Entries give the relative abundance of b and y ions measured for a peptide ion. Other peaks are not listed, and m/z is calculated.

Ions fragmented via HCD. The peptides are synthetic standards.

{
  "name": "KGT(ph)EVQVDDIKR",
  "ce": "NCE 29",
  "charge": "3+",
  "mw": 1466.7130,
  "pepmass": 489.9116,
  "data": [
  {"mz": 175.119, "intensity": 0.14, "annotation": "y1"},
  {"mz": 186.124, "intensity": 0.14, "annotation": "b2"},
  {"mz": 208.653, "intensity": 0.24, "annotation": "y3^2"},
  {"mz": 266.166, "intensity": 0.13, "annotation": "y4^2"},
  {"mz": 298.128, "intensity": 0.01, "annotation": "b5^2"},
  {"mz": 303.214, "intensity": 0.14, "annotation": "y2"},
  {"mz": 323.680, "intensity": 0.14, "annotation": "y5^2"},
  {"mz": 362.157, "intensity": 0.04, "annotation": "b6^2"},
  {"mz": 367.138, "intensity": 0.04, "annotation": "b3"},
  {"mz": 373.214, "intensity": 0.12, "annotation": "y6^2"},
  {"mz": 416.298, "intensity": 0.21, "annotation": "y3"},
  {"mz": 437.243, "intensity": 0.04, "annotation": "y7^2"},
  {"mz": 486.777, "intensity": 0.04, "annotation": "y8^2"},
  {"mz": 496.180, "intensity": 0.08, "annotation": "b4"},
  {"mz": 531.325, "intensity": 0.34, "annotation": "y4"},
  {"mz": 551.299, "intensity": 0.05, "annotation": "y9^2"},
  {"mz": 595.249, "intensity": 0.41, "annotation": "b5"},
  {"mz": 646.352, "intensity": 1.00, "annotation": "y5"},
  {"mz": 723.307, "intensity": 0.34, "annotation": "b6"},
  {"mz": 745.420, "intensity": 0.53, "annotation": "y6"},
  {"mz": 822.376, "intensity": 0.03, "annotation": "b7"},
  {"mz": 873.479, "intensity": 0.11, "annotation": "y7"},
  {"mz": 937.403, "intensity": 0.03, "annotation": "b8"},
  {"mz": 972.547, "intensity": 0.02, "annotation": "y8"},
  {"mz": 1052.430, "intensity": 0.05, "annotation": "b9"}
]
}

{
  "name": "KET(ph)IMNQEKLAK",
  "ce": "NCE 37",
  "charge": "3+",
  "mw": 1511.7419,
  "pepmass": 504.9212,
  "data": [
  {"mz": 147.113, "intensity": 0.97, "annotation": "y1"},
  {"mz": 218.150, "intensity": 0.77, "annotation": "y2"},
  {"mz": 258.145, "intensity": 1.00, "annotation": "b2"},
  {"mz": 331.234, "intensity": 0.60, "annotation": "y3"},
  {"mz": 415.740, "intensity": 0.06, "annotation": "y7^2"},
  {"mz": 439.159, "intensity": 0.17, "annotation": "b3"},
  {"mz": 459.329, "intensity": 0.40, "annotation": "y4"},
  {"mz": 481.260, "intensity": 0.23, "annotation": "y8^2"},
  {"mz": 537.802, "intensity": 0.09, "annotation": "y9^2"},
  {"mz": 552.243, "intensity": 0.20, "annotation": "b4"},
  {"mz": 588.372, "intensity": 0.49, "annotation": "y5"},
  {"mz": 683.283, "intensity": 0.14, "annotation": "b5"},
  {"mz": 716.430, "intensity": 0.29, "annotation": "y6"},
  {"mz": 830.473, "intensity": 0.49, "annotation": "y7"},
  {"mz": 961.514, "intensity": 0.31, "annotation": "y8"},
  {"mz": 1074.598, "intensity": 0.06, "annotation": "y9"}
]
}

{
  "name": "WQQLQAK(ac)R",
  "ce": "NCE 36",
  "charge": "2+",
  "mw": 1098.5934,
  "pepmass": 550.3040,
  "data": [
  {"mz": 175.119, "intensity": 0.32, "annotation": "y1"},
  {"mz": 315.145, "intensity": 0.19, "annotation": "b2"},
  {"mz": 329.206, "intensity": 0.02, "annotation": "y5^2"},
  {"mz": 345.224, "intensity": 0.12, "annotation": "y2"},
  {"mz": 416.262, "intensity": 0.28, "annotation": "y3"},
  {"mz": 443.204, "intensity": 0.07, "annotation": "b3"},
  {"mz": 544.320, "intensity": 0.43, "annotation": "y4"},
  {"mz": 657.404, "intensity": 0.53, "annotation": "y5"},
  {"mz": 785.463, "intensity": 1.00, "annotation": "y6"},
  {"mz": 913.521, "intensity": 0.21, "annotation": "y7"}
]
}

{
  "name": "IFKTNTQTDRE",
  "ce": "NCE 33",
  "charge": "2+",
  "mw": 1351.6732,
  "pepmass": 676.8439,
  "data": [
  {"mz": 261.160, "intensity": 0.17, "annotation": "b2"},
  {"mz": 304.162, "intensity": 0.27, "annotation": "y2"},
  {"mz": 389.255, "intensity": 0.05, "annotation": "b3"},
  {"mz": 419.188, "intensity": 0.05, "annotation": "y3"},
  {"mz": 490.302, "intensity": 0.12, "annotation": "b4"},
  {"mz": 520.236, "intensity": 0.12, "annotation": "y4"},
  {"mz": 546.768, "intensity": 1.00, "annotation": "y9^2"},
  {"mz": 603.317, "intensity": 0.03, "annotation": "b10^2"},
  {"mz": 604.345, "intensity": 0.02, "annotation": "b5"},
  {"mz": 620.302, "intensity": 0.45, "annotation": "y10^2"},
  {"mz": 648.295, "intensity": 0.13, "annotation": "y5"},
  {"mz": 749.342, "intensity": 0.18, "annotation": "y6"},
  {"mz": 863.385, "intensity": 0.40, "annotation": "y7"},
  {"mz": 964.433, "intensity": 0.95, "annotation": "y8"},
  {"mz": 1049.526, "intensity": 0.01, "annotation": "b9"},
  {"mz": 1092.528, "intensity": 0.36, "annotation": "y9"},
  {"mz": 1239.596, "intensity": 0.06, "annotation": "y10"}
]
}

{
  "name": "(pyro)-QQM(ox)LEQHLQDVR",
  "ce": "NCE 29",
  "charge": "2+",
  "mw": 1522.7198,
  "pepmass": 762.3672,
  "data": [
  {"mz": 175.119, "intensity": 0.13, "annotation": "y1"},
  {"mz": 240.098, "intensity": 0.06, "annotation": "b2"},
  {"mz": 274.187, "intensity": 1.00, "annotation": "y2"},
  {"mz": 384.212, "intensity": 0.01, "annotation": "y6^2"},
  {"mz": 387.133, "intensity": 0.43, "annotation": "b3"},
  {"mz": 389.214, "intensity": 0.11, "annotation": "y3"},
  {"mz": 448.241, "intensity": 0.01, "annotation": "y7^2"},
  {"mz": 500.217, "intensity": 0.09, "annotation": "b4"},
  {"mz": 512.762, "intensity": 0.03, "annotation": "y8^2"},
  {"mz": 517.273, "intensity": 0.19, "annotation": "y4"},
  {"mz": 569.304, "intensity": 0.04, "annotation": "y9^2"},
  {"mz": 629.260, "intensity": 0.06, "annotation": "b5"},
  {"mz": 630.357, "intensity": 0.18, "annotation": "y5"},
  {"mz": 642.822, "intensity": 0.05, "annotation": "y10^2"},
  {"mz": 767.416, "intensity": 0.27, "annotation": "y6"},
  {"mz": 894.377, "intensity": 0.07, "annotation": "b7"},
  {"mz": 895.474, "intensity": 0.17, "annotation": "y7"},
  {"mz": 1007.461, "intensity": 0.07, "annotation": "b8"},
  {"mz": 1024.517, "intensity": 0.13, "annotation": "y8"},
  {"mz": 1135.520, "intensity": 0.03, "annotation": "b9"},
  {"mz": 1137.601, "intensity": 0.05, "annotation": "y9"},
  {"mz": 1250.547, "intensity": 0.17, "annotation": "b10"},
  {"mz": 1349.615, "intensity": 0.02, "annotation": "b11"}
]
}

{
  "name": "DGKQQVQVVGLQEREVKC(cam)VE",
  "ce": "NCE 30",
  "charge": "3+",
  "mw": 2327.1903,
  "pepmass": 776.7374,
  "data": [
  {"mz": 148.060, "intensity": 0.32, "annotation": "y1"},
  {"mz": 173.056, "intensity": 0.05, "annotation": "b2"},
  {"mz": 247.129, "intensity": 0.46, "annotation": "y2"},
  {"mz": 301.151, "intensity": 0.54, "annotation": "b3"},
  {"mz": 328.672, "intensity": 0.05, "annotation": "b6^2"},
  {"mz": 392.701, "intensity": 0.30, "annotation": "b7^2"},
  {"mz": 407.159, "intensity": 0.51, "annotation": "y3"},
  {"mz": 429.209, "intensity": 1.00, "annotation": "b4"},
  {"mz": 442.235, "intensity": 0.22, "annotation": "b8^2"},
  {"mz": 520.280, "intensity": 0.14, "annotation": "b10^2"},
  {"mz": 535.254, "intensity": 0.46, "annotation": "y4"},
  {"mz": 557.268, "intensity": 0.46, "annotation": "b5"},
  {"mz": 588.788, "intensity": 0.05, "annotation": "y9^2"},
  {"mz": 634.323, "intensity": 0.22, "annotation": "y5"},
  {"mz": 645.330, "intensity": 0.11, "annotation": "y10^2"},
  {"mz": 656.336, "intensity": 0.62, "annotation": "b6"},
  {"mz": 673.840, "intensity": 0.38, "annotation": "y11^2"},
  {"mz": 705.373, "intensity": 0.16, "annotation": "b13^2"},
  {"mz": 723.375, "intensity": 0.51, "annotation": "y12^2"},
  {"mz": 772.909, "intensity": 0.38, "annotation": "y13^2"},
  {"mz": 783.423, "intensity": 0.11, "annotation": "b14^2"},
  {"mz": 784.395, "intensity": 0.41, "annotation": "b7"},
  {"mz": 836.938, "intensity": 0.68, "annotation": "y14^2"},
  {"mz": 847.945, "intensity": 0.24, "annotation": "b15^2"},
  {"mz": 883.463, "intensity": 0.54, "annotation": "b8"},
  {"mz": 886.472, "intensity": 0.68, "annotation": "y15^2"},
  {"mz": 897.479, "intensity": 0.62, "annotation": "b16^2"},
  {"mz": 919.467, "intensity": 0.11, "annotation": "y7"},
  {"mz": 950.501, "intensity": 0.76, "annotation": "y16^2"},
  {"mz": 961.526, "intensity": 0.57, "annotation": "b17^2"},
  {"mz": 982.532, "intensity": 0.16, "annotation": "b9"},
  {"mz": 1014.531, "intensity": 0.65, "annotation": "y17^2"},
  {"mz": 1041.542, "intensity": 0.11, "annotation": "b18^2"},
  {"mz": 1048.509, "intensity": 0.16, "annotation": "y8"},
  {"mz": 1176.568, "intensity": 0.16, "annotation": "y9"},
  {"mz": 1346.673, "intensity": 0.38, "annotation": "y11"},
  {"mz": 1445.742, "intensity": 0.22, "annotation": "y12"}
]
}

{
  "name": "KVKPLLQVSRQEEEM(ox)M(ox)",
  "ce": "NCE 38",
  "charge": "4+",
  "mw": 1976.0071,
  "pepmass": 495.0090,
  "data": [
  {"mz": 166.053, "intensity": 1.00, "annotation": "y1"},
  {"mz": 228.171, "intensity": 0.32, "annotation": "b2"},
  {"mz": 283.705, "intensity": 0.05, "annotation": "b5^2"},
  {"mz": 313.089, "intensity": 0.13, "annotation": "y2"},
  {"mz": 340.247, "intensity": 0.16, "annotation": "b6^2"},
  {"mz": 356.266, "intensity": 0.18, "annotation": "b3"},
  {"mz": 404.276, "intensity": 0.08, "annotation": "b7^2"},
  {"mz": 426.607, "intensity": 0.03, "annotation": "b11^3"},
  {"mz": 453.318, "intensity": 0.05, "annotation": "b4"},
  {"mz": 453.810, "intensity": 0.03, "annotation": "b8^2"},
  {"mz": 469.621, "intensity": 0.16, "annotation": "b12^3"},
  {"mz": 512.635, "intensity": 0.18, "annotation": "b13^3"},
  {"mz": 566.402, "intensity": 0.16, "annotation": "b5"},
  {"mz": 639.406, "intensity": 0.05, "annotation": "b11^2"},
  {"mz": 679.487, "intensity": 0.16, "annotation": "b6"},
  {"mz": 703.928, "intensity": 0.11, "annotation": "b12^2"},
  {"mz": 768.449, "intensity": 0.26, "annotation": "b13^2"},
  {"mz": 807.545, "intensity": 0.08, "annotation": "b7"},
  {"mz": 832.970, "intensity": 0.11, "annotation": "b14^2"}
]
}

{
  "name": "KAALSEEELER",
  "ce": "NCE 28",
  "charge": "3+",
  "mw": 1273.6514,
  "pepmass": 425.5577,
  "data": [
  {"mz": 175.119, "intensity": 0.50, "annotation": "y1"},
  {"mz": 209.126, "intensity": 0.09, "annotation": "y3^2"},
  {"mz": 271.176, "intensity": 0.08, "annotation": "b3"},
  {"mz": 304.162, "intensity": 0.54, "annotation": "y2"},
  {"mz": 384.261, "intensity": 0.44, "annotation": "b4"},
  {"mz": 417.246, "intensity": 0.86, "annotation": "y3"},
  {"mz": 471.293, "intensity": 0.26, "annotation": "b5"},
  {"mz": 546.288, "intensity": 1.00, "annotation": "y4"},
  {"mz": 600.335, "intensity": 0.49, "annotation": "b6"},
  {"mz": 675.331, "intensity": 0.58, "annotation": "y5"},
  {"mz": 729.378, "intensity": 0.26, "annotation": "b7"},
  {"mz": 804.373, "intensity": 0.06, "annotation": "y6"},
  {"mz": 858.420, "intensity": 0.16, "annotation": "b8"}
]
}

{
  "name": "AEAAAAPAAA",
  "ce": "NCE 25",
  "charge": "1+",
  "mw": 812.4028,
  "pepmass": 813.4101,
  "data": [
  {"mz": 272.124, "intensity": 0.06, "annotation": "b3"},
  {"mz": 329.182, "intensity": 1.00, "annotation": "y4"},
  {"mz": 343.161, "intensity": 0.08, "annotation": "b4"},
  {"mz": 400.219, "intensity": 0.20, "annotation": "y5"},
  {"mz": 414.198, "intensity": 0.26, "annotation": "b5"},
  {"mz": 471.256, "intensity": 0.03, "annotation": "y6"},
  {"mz": 485.235, "intensity": 0.51, "annotation": "b6"},
  {"mz": 542.293, "intensity": 0.02, "annotation": "y7"},
  {"mz": 582.288, "intensity": 0.07, "annotation": "b7"},
  {"mz": 613.330, "intensity": 0.02, "annotation": "y8"},
  {"mz": 653.325, "intensity": 0.14, "annotation": "b8"},
  {"mz": 724.362, "intensity": 0.16, "annotation": "b9"}
]
}

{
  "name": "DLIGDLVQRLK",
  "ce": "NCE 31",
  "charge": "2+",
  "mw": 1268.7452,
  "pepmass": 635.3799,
  "data": [
  {"mz": 147.113, "intensity": 0.08, "annotation": "y1"},
  {"mz": 229.118, "intensity": 0.74, "annotation": "b2"},
  {"mz": 260.197, "intensity": 0.05, "annotation": "y2"},
  {"mz": 342.202, "intensity": 0.14, "annotation": "b3"},
  {"mz": 378.758, "intensity": 0.04, "annotation": "y6^2"},
  {"mz": 399.224, "intensity": 0.06, "annotation": "b4"},
  {"mz": 416.298, "intensity": 0.08, "annotation": "y3"},
  {"mz": 436.272, "intensity": 0.06, "annotation": "y7^2"},
  {"mz": 464.782, "intensity": 0.31, "annotation": "y8^2"},
  {"mz": 505.785, "intensity": 0.05, "annotation": "b9^2"},
  {"mz": 514.251, "intensity": 0.10, "annotation": "b5"},
  {"mz": 521.324, "intensity": 0.78, "annotation": "y9^2"},
  {"mz": 544.357, "intensity": 0.23, "annotation": "y4"},
  {"mz": 577.866, "intensity": 0.19, "annotation": "y10^2"},
  {"mz": 627.335, "intensity": 0.08, "annotation": "b6"},
  {"mz": 643.425, "intensity": 0.26, "annotation": "y5"},
  {"mz": 726.403, "intensity": 0.03, "annotation": "b7"},
  {"mz": 756.509, "intensity": 0.26, "annotation": "y6"},
  {"mz": 871.536, "intensity": 0.18, "annotation": "y7"},
  {"mz": 928.557, "intensity": 1.00, "annotation": "y8"},
  {"mz": 1010.563, "intensity": 0.05, "annotation": "b9"},
  {"mz": 1041.641, "intensity": 0.23, "annotation": "y9"},
  {"mz": 1123.647, "intensity": 0.04, "annotation": "b10"}
]
}

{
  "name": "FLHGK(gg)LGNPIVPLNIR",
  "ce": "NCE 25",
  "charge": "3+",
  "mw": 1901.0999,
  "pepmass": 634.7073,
  "data": [
  {"mz": 175.119, "intensity": 0.01, "annotation": "y1"},
  {"mz": 261.160, "intensity": 0.03, "annotation": "b2"},
  {"mz": 306.695, "intensity": 0.12, "annotation": "y5^2"},
  {"mz": 356.229, "intensity": 0.02, "annotation": "y6^2"},
  {"mz": 398.219, "intensity": 0.04, "annotation": "b3"},
  {"mz": 434.245, "intensity": 0.02, "annotation": "b7^2"},
  {"mz": 461.298, "intensity": 0.20, "annotation": "y8^2"},
  {"mz": 491.267, "intensity": 0.10, "annotation": "b8^2"},
  {"mz": 515.330, "intensity": 0.01, "annotation": "y4"},
  {"mz": 539.793, "intensity": 0.16, "annotation": "b9^2"},
  {"mz": 596.335, "intensity": 0.37, "annotation": "b10^2"},
  {"mz": 612.383, "intensity": 1.00, "annotation": "y5"},
  {"mz": 645.870, "intensity": 0.24, "annotation": "b11^2"},
  {"mz": 697.378, "intensity": 0.02, "annotation": "b5"},
  {"mz": 711.451, "intensity": 0.61, "annotation": "y6"},
  {"mz": 810.462, "intensity": 0.03, "annotation": "b6"},
  {"mz": 821.481, "intensity": 0.05, "annotation": "y14^2"},
  {"mz": 824.535, "intensity": 0.06, "annotation": "y7"},
  {"mz": 867.484, "intensity": 0.03, "annotation": "b7"},
  {"mz": 921.588, "intensity": 0.13, "annotation": "y8"},
  {"mz": 981.526, "intensity": 0.22, "annotation": "b8"},
  {"mz": 1191.663, "intensity": 0.17, "annotation": "b10"},
  {"mz": 1290.732, "intensity": 0.04, "annotation": "b11"}
]
}

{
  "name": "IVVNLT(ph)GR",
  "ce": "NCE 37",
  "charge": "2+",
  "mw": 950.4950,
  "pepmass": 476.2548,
  "data": [
  {"mz": 175.119, "intensity": 0.24, "annotation": "y1"},
  {"mz": 213.160, "intensity": 1.00, "annotation": "b2"},
  {"mz": 232.140, "intensity": 0.61, "annotation": "y2"},
  {"mz": 312.228, "intensity": 0.03, "annotation": "b3"},
  {"mz": 413.154, "intensity": 0.03, "annotation": "y3"},
  {"mz": 640.281, "intensity": 0.21, "annotation": "y5"},
  {"mz": 739.350, "intensity": 0.30, "annotation": "y6"},
  {"mz": 838.418, "intensity": 0.07, "annotation": "y7"}
]
}

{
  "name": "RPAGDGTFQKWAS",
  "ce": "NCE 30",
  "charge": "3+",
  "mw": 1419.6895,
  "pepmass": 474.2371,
  "data": [
  {"mz": 106.050, "intensity": 0.63, "annotation": "y1"},
  {"mz": 177.087, "intensity": 0.16, "annotation": "y2"},
  {"mz": 254.161, "intensity": 0.10, "annotation": "b2"},
  {"mz": 328.162, "intensity": 0.20, "annotation": "b7^2"},
  {"mz": 383.698, "intensity": 0.25, "annotation": "y6^2"},
  {"mz": 401.696, "intensity": 0.12, "annotation": "b8^2"},
  {"mz": 491.261, "intensity": 0.32, "annotation": "y4"},
  {"mz": 497.247, "intensity": 0.66, "annotation": "b5"},
  {"mz": 529.773, "intensity": 0.12, "annotation": "b10^2"},
  {"mz": 554.268, "intensity": 0.81, "annotation": "b6"},
  {"mz": 619.320, "intensity": 0.42, "annotation": "y5"},
  {"mz": 622.812, "intensity": 0.25, "annotation": "b11^2"},
  {"mz": 655.316, "intensity": 1.00, "annotation": "b7"},
  {"mz": 658.331, "intensity": 0.59, "annotation": "b12^2"},
  {"mz": 766.388, "intensity": 0.18, "annotation": "y6"},
  {"mz": 802.384, "intensity": 0.19, "annotation": "b8"},
  {"mz": 930.443, "intensity": 0.50, "annotation": "b9"}
]
}